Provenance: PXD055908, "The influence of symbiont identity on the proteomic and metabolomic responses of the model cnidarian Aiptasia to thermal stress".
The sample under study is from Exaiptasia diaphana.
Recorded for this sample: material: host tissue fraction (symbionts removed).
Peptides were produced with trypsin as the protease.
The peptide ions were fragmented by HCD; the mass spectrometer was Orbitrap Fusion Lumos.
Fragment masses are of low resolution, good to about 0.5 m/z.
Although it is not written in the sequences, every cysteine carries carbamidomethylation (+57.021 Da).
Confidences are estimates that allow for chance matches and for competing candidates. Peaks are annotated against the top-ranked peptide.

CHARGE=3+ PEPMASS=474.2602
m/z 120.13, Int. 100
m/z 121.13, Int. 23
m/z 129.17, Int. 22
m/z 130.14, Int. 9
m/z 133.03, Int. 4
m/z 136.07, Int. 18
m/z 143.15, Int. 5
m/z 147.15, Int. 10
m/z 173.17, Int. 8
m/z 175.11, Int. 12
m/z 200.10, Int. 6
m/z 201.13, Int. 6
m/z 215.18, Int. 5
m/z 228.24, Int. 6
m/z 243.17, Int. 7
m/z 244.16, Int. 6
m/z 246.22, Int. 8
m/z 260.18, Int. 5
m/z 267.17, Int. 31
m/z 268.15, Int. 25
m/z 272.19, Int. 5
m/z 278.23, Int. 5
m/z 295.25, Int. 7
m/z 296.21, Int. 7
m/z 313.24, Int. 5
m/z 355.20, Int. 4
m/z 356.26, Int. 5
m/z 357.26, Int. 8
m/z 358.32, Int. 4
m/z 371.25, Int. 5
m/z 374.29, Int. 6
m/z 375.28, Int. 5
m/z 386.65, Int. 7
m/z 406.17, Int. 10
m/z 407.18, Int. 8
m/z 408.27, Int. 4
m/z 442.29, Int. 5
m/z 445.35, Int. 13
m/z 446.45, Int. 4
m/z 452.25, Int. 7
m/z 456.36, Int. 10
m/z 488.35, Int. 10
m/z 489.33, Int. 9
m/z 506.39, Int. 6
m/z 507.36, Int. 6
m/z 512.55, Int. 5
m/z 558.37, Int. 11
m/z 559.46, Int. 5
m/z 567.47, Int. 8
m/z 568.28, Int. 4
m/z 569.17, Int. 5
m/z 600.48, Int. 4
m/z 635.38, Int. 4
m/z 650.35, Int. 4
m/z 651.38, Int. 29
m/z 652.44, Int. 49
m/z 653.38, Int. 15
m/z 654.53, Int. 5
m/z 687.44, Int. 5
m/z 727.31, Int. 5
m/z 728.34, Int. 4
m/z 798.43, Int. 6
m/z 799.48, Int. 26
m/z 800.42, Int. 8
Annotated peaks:
* 147.15 = y1 +K
* 246.22 = y2 +V
* 374.29 = y3 +Q
* 445.35 = y4 +A
* 558.37 = y5 +L
* 687.44 = y6 +E
* 371.25 = b3 +IKE
* 129.17 = y1-H2O
* 136.07 = Y immonium
* 446.45 = y4 isotope
* 559.46 = y5 isotope
Possible identities: {"IKEYEAELAQVK": "99%"}
PTMs: none | Bonds covered: 7 of 11 | Source protein: ATP synthase subunit d, mitochondrial (A0A913XA91) | Taxon: Exaiptasia diaphana